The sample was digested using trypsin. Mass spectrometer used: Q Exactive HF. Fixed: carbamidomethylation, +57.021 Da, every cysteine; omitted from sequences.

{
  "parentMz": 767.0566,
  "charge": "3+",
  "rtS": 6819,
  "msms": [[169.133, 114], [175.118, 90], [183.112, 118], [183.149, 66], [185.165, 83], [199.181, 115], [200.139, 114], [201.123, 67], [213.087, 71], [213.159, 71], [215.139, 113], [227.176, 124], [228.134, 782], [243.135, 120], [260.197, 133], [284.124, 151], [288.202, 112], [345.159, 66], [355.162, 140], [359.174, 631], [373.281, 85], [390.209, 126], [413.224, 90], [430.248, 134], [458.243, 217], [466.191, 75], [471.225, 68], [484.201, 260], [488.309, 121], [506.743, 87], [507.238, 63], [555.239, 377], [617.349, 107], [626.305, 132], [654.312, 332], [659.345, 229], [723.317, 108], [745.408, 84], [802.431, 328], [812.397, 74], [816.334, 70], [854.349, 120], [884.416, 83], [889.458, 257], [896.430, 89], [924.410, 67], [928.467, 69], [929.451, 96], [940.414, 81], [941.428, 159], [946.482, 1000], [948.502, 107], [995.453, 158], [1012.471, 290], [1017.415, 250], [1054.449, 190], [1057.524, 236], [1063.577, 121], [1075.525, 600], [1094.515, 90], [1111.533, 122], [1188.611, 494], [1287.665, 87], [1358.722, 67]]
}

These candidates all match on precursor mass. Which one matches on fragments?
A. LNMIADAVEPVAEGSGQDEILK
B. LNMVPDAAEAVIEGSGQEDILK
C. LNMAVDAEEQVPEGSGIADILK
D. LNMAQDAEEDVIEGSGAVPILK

Option B.

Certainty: 0.99
Fragment matches: 260.20 is y2; 373.28 is y3; 488.31 is y4; 617.35 is y5; 745.41 is y6; 802.43 is y7; 889.46 is y8; 946.48 is y9; 1075.53 is y10; 1188.61 is y11; 1287.67 is y12; 1358.72 is y13; 228.13 is b2; 359.17 is b3; 458.24 is b4; 812.40 is b8; 941.43 is b9; 1012.47 is b10; 1111.53 is b11; 928.47 is y9-H2O; 929.45 is y9-NH3; 1057.52 is y10-H2O; 924.41 is b9-NH3; 995.45 is b10-NH3; 1094.52 is b11-NH3; 200.14 is a2; 430.25 is a4; 185.17 is int. VI-CO; 199.18 is int. IL-CO; 213.09 is int. PD; 213.16 is int. VI; 215.14 is int. IE-CO; 227.18 is int. IL; 243.14 is int. IE; 284.12 is int. PDA; 345.16 is int. NMV; 355.16 is int. PDAA; 484.20 is int. PDAAE; 555.24 is int. PDAAEA